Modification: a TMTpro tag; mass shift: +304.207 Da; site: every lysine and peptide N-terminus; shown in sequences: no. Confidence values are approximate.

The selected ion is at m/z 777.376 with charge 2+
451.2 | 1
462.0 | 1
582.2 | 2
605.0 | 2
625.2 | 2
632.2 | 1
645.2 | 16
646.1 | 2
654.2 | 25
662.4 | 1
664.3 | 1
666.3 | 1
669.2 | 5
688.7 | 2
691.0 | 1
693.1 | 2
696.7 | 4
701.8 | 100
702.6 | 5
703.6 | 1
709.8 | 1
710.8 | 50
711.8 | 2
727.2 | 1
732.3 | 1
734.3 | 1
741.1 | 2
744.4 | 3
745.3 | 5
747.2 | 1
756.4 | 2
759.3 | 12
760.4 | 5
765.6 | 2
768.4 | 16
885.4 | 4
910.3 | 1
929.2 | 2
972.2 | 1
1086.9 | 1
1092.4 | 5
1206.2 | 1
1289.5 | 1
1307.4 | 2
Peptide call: NYSPYYNTID - fairly confident, 90%
Mods: only the fixed ones | Calculated monoisotopic mass: 1552.7370 Da | Intensity explained: 12% | Backbone bonds with an ion: 5 of 9 | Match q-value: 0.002 | Protein match: Keratin, type I cytoskeletal 9 (KRT9, P35527) | Peptide ends: one end was not made by the enzyme | Order not shown by the fragments: N1-Y2, P4-Y5, N7-T8, I9-D10
Marked peaks: 582.2 = b2 | 669.2 = b3 | 768.4 = precursor-H2O++ | 885.4 = y7 | 929.2 = b5 | 1092.4 = b6 | 1307.4 = b8

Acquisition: The sample was obtained from Homo sapiens. Sample conditions: strain: THP-1; material: cells, anti-FLAG immunoprecipitate; treatment: anti-FLAG pull-down; mixed bait: parental, FLAG-KANSL2, FLAG-KANSL3, FLAG-KAT8. Proteins were cut into peptides with trypsin. These are CID spectra acquired on Orbitrap Fusion Lumos. Expect fragment mass errors of up to 0.5 m/z.